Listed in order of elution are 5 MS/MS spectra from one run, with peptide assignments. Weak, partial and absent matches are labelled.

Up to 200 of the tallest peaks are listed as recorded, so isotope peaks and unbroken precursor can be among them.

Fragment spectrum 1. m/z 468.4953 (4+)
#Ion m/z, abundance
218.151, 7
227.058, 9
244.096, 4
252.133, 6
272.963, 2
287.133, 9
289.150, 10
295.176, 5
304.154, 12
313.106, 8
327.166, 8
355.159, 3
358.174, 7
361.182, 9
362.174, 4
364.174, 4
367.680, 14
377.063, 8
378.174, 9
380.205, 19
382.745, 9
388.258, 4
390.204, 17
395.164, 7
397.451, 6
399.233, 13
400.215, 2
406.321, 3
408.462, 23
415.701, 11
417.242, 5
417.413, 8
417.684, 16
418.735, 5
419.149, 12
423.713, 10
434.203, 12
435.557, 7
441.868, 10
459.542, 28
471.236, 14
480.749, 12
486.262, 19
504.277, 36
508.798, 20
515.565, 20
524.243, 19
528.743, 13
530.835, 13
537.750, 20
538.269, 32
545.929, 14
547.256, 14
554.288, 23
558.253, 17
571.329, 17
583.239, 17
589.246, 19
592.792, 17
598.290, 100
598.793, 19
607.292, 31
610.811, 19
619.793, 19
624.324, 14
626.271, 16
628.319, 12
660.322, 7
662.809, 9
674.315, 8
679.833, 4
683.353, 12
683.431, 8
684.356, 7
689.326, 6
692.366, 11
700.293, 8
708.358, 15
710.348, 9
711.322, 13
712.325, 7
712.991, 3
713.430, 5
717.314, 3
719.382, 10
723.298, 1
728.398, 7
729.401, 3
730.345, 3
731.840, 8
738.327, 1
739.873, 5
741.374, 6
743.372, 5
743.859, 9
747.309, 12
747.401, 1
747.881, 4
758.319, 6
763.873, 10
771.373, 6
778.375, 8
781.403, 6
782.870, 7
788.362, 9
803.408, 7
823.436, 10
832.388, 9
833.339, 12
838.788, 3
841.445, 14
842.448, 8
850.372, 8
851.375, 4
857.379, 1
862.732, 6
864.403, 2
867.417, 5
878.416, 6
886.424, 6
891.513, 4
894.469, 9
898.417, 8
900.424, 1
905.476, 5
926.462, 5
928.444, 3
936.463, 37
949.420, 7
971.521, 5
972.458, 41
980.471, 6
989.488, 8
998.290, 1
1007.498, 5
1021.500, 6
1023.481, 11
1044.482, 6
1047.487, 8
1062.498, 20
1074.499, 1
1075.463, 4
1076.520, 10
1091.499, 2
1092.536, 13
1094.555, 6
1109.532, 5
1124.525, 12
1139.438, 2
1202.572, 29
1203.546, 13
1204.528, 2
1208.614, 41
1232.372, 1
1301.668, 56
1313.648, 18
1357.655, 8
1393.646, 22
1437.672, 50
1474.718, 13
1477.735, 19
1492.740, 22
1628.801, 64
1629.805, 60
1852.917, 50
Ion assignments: none
Putative peptide: no reliable match

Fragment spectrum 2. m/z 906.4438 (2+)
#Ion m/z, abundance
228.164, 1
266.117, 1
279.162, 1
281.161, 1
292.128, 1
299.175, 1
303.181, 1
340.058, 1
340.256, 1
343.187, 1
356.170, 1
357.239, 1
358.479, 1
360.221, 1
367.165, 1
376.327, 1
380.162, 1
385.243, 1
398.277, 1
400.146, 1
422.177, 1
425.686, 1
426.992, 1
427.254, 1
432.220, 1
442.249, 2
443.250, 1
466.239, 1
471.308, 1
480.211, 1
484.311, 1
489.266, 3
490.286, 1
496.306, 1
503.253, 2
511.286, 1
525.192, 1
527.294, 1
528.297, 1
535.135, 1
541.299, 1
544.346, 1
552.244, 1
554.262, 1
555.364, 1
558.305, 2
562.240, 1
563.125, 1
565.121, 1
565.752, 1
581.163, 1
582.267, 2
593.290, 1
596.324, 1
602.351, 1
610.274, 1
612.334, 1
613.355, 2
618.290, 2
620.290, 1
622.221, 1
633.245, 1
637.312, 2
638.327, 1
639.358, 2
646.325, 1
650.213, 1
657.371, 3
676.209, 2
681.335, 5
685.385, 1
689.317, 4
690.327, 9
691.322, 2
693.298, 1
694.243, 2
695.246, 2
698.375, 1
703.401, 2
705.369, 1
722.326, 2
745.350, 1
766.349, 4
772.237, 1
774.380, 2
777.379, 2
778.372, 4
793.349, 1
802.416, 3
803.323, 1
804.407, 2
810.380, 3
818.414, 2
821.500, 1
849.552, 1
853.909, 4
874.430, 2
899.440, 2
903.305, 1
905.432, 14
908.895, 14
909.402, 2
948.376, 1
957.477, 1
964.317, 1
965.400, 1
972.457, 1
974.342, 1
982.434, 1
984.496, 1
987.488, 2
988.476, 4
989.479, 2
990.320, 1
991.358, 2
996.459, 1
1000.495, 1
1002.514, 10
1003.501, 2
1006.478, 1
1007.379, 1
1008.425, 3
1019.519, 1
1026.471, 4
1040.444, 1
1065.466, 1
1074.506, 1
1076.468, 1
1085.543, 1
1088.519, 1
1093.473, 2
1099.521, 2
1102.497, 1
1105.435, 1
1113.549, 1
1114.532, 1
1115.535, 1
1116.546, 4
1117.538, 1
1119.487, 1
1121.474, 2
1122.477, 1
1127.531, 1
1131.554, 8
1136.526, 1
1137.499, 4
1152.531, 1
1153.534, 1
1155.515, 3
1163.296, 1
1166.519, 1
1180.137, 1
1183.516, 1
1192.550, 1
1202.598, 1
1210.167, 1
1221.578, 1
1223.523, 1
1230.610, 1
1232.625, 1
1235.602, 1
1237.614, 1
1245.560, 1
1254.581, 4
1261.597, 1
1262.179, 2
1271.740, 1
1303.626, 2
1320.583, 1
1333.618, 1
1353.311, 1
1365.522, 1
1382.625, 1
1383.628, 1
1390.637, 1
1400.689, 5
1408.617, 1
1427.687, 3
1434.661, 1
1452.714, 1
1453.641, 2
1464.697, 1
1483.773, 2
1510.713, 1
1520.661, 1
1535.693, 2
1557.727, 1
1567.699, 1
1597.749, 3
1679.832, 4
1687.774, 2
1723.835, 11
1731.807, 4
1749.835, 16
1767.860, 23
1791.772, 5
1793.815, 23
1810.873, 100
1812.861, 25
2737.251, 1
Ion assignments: 360.221 (y3 +NVK), 489.266 (y4 +E), 602.351 (y5 +I), 703.401 (y6 +T), 818.414 (y7 +D), 1002.514 (y9 +PS), 1131.554 (y10 +E), 1230.610 (y11 +V), 1597.749 (y14 +TLE[Cation:Al]), 582.267 (b5), 681.335 (b6 +V), 810.380 (b7 +E), 685.385 (y6-H2O), 984.496 (y9-H2O), 1113.549 (y10-H2O), 1114.532 (y10-NH3), 1192.550 (b11-H2O), 1434.661 (b13-H2O), 1115.535 (y10-NH3 iso1)
Putative peptide: TITLEVEPSDTIENVK with an aluminium ion in place of three protons (+23.958 Da); the site is not settled
ID confidence: 40%
Other candidates: none found

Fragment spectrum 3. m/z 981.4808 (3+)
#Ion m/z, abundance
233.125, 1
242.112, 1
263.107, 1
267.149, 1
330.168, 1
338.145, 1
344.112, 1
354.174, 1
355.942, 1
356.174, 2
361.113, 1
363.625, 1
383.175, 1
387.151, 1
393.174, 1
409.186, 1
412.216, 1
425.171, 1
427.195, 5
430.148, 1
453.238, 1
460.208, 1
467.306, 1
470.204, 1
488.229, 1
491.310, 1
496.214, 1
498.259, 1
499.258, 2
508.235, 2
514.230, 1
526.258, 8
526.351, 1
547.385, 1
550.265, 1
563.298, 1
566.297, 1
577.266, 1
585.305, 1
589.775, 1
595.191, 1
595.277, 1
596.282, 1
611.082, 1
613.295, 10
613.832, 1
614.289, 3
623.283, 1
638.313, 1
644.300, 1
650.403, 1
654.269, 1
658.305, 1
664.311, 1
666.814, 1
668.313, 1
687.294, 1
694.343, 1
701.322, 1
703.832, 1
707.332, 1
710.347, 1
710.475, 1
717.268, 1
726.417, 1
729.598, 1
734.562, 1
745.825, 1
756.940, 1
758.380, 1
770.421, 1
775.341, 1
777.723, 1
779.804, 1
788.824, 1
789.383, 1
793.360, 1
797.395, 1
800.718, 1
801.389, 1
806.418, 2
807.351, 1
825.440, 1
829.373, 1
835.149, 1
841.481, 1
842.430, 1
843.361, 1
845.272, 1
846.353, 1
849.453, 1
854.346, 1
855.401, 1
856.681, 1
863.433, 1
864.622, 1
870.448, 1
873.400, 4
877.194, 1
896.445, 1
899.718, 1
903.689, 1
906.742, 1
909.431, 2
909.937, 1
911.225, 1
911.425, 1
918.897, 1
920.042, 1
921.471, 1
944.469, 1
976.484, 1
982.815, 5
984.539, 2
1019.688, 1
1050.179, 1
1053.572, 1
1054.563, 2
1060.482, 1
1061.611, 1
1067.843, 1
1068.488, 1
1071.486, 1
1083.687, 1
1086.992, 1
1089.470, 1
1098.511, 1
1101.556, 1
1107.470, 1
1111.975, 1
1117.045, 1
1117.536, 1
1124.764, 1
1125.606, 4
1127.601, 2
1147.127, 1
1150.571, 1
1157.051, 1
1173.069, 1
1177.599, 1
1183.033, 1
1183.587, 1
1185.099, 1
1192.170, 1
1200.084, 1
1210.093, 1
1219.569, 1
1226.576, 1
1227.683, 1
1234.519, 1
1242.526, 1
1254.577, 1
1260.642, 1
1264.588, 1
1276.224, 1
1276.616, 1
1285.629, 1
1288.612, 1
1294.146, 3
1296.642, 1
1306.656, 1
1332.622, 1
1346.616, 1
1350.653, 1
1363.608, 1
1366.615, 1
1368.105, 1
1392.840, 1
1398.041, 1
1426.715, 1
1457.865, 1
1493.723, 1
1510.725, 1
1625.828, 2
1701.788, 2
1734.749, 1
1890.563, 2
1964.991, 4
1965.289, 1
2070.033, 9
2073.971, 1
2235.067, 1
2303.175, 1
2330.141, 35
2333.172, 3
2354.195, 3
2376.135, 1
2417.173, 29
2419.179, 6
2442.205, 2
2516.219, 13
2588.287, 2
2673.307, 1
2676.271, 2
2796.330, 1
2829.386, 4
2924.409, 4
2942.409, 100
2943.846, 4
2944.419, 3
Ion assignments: none
Putative peptide: no confident match

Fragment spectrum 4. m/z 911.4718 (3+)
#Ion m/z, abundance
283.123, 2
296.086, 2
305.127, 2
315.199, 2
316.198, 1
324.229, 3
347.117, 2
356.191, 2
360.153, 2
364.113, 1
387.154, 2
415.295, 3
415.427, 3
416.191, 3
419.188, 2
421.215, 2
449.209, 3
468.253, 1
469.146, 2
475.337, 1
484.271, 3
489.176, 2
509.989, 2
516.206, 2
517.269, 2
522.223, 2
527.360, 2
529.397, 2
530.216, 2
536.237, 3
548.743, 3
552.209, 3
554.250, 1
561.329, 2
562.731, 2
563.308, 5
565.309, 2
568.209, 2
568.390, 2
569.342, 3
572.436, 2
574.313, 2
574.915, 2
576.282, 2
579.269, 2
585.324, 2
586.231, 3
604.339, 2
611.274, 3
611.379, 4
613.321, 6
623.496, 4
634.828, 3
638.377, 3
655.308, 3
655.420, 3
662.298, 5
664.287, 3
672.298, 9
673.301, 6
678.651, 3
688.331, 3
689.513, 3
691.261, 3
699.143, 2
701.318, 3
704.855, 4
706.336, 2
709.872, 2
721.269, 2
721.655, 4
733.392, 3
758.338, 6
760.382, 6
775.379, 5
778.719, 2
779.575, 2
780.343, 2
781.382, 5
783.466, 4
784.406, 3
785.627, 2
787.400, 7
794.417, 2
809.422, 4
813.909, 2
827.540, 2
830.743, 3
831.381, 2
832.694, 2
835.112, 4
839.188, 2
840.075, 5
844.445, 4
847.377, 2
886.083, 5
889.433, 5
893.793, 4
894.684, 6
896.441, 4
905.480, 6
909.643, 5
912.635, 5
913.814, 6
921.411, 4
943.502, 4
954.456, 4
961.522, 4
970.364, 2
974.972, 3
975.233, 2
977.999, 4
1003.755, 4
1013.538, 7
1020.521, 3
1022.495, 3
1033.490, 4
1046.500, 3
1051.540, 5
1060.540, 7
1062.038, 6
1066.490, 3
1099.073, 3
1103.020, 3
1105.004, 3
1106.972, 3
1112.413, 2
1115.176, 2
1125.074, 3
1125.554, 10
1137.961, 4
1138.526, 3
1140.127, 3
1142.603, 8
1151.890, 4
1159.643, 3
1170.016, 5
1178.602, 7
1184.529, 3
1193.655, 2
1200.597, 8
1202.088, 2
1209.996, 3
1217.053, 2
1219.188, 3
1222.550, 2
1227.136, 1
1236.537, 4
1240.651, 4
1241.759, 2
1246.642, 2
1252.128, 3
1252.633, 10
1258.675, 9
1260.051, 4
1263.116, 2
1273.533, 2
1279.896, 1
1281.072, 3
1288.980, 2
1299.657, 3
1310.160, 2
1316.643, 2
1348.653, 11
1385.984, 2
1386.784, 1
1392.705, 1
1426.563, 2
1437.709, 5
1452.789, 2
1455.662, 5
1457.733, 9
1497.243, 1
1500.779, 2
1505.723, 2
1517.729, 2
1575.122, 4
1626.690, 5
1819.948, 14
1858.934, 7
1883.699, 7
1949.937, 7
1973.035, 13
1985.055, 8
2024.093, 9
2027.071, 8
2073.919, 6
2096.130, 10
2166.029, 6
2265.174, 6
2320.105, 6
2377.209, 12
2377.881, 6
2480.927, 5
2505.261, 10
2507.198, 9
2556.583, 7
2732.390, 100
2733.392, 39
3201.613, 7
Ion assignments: none
Putative peptide: unknown

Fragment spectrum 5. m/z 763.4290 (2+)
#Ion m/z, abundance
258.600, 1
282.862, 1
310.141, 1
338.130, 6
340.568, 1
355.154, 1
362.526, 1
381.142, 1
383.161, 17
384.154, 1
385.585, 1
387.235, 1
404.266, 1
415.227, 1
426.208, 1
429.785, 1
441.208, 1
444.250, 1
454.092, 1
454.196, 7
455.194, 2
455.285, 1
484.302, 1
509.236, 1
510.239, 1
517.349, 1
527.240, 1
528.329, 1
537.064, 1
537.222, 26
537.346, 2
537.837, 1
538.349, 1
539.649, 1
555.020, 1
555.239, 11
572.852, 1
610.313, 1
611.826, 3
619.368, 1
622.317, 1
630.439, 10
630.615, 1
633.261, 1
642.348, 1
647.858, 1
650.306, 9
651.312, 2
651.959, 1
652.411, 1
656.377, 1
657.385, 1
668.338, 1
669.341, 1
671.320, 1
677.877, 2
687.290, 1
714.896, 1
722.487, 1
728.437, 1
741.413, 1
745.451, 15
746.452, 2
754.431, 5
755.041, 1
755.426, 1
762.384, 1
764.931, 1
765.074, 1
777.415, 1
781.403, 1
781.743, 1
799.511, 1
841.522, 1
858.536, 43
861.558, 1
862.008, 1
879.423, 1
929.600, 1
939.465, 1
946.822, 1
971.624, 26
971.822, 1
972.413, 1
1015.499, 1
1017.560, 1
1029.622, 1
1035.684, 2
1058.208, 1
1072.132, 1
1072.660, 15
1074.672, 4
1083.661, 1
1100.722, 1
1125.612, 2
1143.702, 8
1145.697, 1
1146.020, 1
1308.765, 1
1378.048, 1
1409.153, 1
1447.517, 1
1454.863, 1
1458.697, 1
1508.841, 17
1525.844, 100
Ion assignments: 404.266 (y3 +TKR), 517.349 (y4 +L), 630.439 (y5 +I), 745.451 (y6 +D), 858.536 (y7 +I), 971.624 (y8 +I), 1072.660 (y9 +T), 1143.702 (y10 +A), 383.161 (b4), 454.196 (b5 +A), 555.239 (b6 +T), 668.338 (b7 +I), 781.403 (b8 +I), 387.235 (y3-NH3), 728.437 (y6-NH3), 841.522 (y7-NH3), 528.329 (y9-NH3++), 537.222 (b6-H2O), 650.306 (b7-H2O), 754.431 (p-H2O++), 455.285 (internal IIDI), 651.312 (b7-H2O iso1), 669.341 (b7 iso1), 746.452 (y6 iso1)
Putative peptide: GVD[Dehydrated]EATIIDILTKR
ID confidence: 20%
Other candidates: GVDE[Dehydrated]ATIIDILTKR (prob. 15%)

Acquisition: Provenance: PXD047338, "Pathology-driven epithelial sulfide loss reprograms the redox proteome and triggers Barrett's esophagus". organism=Homo sapiens. Sample conditions: material: esophageal biopsy. Proteolysis: trypsin. Note that the instrument was timsTOF Pro 2.